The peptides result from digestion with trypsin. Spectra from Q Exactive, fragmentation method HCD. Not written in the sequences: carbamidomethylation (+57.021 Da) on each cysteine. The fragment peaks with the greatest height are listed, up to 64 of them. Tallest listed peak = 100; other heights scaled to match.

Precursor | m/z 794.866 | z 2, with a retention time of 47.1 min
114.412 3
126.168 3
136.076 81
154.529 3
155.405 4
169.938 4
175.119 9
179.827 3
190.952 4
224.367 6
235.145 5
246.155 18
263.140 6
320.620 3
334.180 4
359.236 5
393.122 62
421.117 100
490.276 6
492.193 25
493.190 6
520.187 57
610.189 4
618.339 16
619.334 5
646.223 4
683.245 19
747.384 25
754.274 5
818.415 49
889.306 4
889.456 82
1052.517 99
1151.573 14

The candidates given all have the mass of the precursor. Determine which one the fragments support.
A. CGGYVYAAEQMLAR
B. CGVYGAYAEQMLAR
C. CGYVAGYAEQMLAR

Answer: A (CGGYVYAAEQMLAR).

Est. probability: 99%
Labelled peaks:
136.076: Y immonium
175.119: y1
235.145: int. YV-CO
246.155: y2
263.140: int. YV
359.236: y3
490.276: y4
618.339: y5
747.384: y6
818.415: y7
889.456: y8
1052.517: y9
1151.573: y10